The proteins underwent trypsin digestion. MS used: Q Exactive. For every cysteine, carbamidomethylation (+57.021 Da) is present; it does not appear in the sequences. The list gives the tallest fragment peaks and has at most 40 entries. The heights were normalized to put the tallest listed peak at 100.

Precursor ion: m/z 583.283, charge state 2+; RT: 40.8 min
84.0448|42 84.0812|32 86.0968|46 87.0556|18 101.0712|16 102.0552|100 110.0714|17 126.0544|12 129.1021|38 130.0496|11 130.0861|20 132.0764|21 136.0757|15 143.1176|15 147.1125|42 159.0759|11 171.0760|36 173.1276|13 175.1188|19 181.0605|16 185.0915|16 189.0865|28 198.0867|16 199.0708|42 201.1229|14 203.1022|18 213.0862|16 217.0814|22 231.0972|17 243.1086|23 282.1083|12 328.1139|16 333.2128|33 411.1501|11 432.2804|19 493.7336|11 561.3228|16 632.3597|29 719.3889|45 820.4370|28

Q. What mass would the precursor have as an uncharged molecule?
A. 1164.551 Da, i.e. (m/z − 1.00728) × 2.

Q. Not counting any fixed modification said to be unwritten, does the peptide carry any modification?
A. No modification to report.

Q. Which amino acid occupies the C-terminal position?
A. Lysine [K].

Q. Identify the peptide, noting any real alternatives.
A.
1) ESETSAEVSVK, probability 99%

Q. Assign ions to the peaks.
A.
y1+: 147.1125
y3+: 333.2128
y4+: 432.2804
y5+: 561.3228
y6+: 632.3597
y7+: 719.3889
y8+: 820.4370
b2+: 217.0814
y1-H2O+: 129.1021
y1-NH3+: 130.0861
b2-H2O+: 199.0708
b3-H2O+: 328.1139
a1+: 102.0552
a2+: 189.0865
SA internal: 159.0759
ET-CO internal: 203.1022
ET-H2O internal: 213.0862
ET internal: 231.0972
immonium E-H2O: 84.0448
immonium K-NH3: 84.0812